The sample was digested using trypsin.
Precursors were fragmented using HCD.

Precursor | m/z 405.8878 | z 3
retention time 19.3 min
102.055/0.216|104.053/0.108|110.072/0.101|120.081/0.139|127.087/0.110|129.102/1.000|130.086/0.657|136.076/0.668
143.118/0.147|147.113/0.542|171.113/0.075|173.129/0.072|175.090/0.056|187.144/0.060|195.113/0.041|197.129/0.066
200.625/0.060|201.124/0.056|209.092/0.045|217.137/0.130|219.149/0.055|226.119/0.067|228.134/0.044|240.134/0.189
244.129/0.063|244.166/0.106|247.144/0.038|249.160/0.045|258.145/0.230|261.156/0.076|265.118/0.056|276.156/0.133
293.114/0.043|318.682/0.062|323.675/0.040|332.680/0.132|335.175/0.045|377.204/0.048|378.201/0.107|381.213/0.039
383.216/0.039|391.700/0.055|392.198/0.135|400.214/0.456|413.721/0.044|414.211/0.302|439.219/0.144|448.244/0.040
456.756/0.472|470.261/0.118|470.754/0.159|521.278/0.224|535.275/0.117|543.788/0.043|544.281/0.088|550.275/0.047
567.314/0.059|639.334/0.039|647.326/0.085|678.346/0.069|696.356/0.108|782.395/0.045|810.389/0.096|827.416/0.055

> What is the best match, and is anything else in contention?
{"RSRYTYLEK": 0.99}

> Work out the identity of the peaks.
129.10 is y1-H2O | 136.08 is Imm-Y | 130.09 is y1-NH3 | 147.11 is y1 | 400.21 is parent-NH3 3+ | 414.21 is b6 2+ | 258.15 is y2-H2O | 102.06 is Imm-E | 470.75 is b7 2+ | 276.16 is y2 | 332.68 is b5 2+ | 535.28 is b8 2+ | 378.20 is int TYL | 810.39 is b6-NH3 | 647.33 is b5-NH3 | 200.63 is b3 2+ | 265.12 is int YT | 827.42 is b6 | 323.68 is b5-H2O 2+ | 383.22 is b3-NH3

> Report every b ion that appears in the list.
b3, b5, b6, b7 and b8.